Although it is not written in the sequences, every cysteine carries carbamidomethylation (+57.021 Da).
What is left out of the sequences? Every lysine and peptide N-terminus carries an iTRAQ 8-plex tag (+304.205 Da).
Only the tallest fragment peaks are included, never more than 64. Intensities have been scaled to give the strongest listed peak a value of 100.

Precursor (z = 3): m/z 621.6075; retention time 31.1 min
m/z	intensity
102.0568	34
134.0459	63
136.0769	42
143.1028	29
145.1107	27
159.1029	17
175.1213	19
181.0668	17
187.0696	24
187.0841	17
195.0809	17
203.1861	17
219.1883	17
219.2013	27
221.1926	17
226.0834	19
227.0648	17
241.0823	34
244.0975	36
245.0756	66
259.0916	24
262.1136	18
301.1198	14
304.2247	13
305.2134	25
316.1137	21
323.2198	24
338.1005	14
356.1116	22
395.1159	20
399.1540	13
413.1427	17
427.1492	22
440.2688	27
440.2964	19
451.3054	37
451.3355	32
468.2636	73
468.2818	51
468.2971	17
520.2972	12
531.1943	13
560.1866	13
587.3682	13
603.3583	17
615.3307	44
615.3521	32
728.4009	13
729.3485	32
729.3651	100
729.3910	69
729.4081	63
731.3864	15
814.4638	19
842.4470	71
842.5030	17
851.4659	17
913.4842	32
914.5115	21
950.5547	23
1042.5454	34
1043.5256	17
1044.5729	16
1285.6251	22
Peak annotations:
| m/z | ion |
|---|---|
| 134.0459 | y(1) +D |
| 468.2818 | b(1) +Y |
| 615.3521 | b(2) +F |
| 729.3910 | b(3) +N |
| 1042.5454 | b(6) +IAE |
| 1285.6251 | b(8) +NE |
| 245.0756 | y(2)-H2O |
| 560.1866 | y(5)-H2O |
| 316.1137 | internal-EGE |
| 102.0568 | Imm-E |
| 136.0769 | Imm-Y |
| 305.2134 | intact tag |
Rank 1: YFNIAENEGEEED, confident, 99%
Formula: C73[13C]7H115N18[15N]O32; Monoisotopic mass: 1861.8161 Da; Precursor mass error: -8.3 ppm; Explained intensity: 26%; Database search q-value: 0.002; Protein match: 60S ribosomal protein (Ahy_A06g027370, A0A444YJU5); Position in protein: 112-124; Species: Arachis hypogaea; Neutral mass: 1861.801 Da

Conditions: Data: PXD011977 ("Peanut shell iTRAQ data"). Derived from Arachis hypogaea. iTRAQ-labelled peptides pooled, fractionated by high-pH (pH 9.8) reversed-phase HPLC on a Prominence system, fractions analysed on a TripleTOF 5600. Sample details: run type: fraction series; material: shell; extract: high-pH reversed-phase peptide fraction; itraq channels: mixed treatment conditions. Digested with trypsin. Note that the instrument was TripleTOF 5600.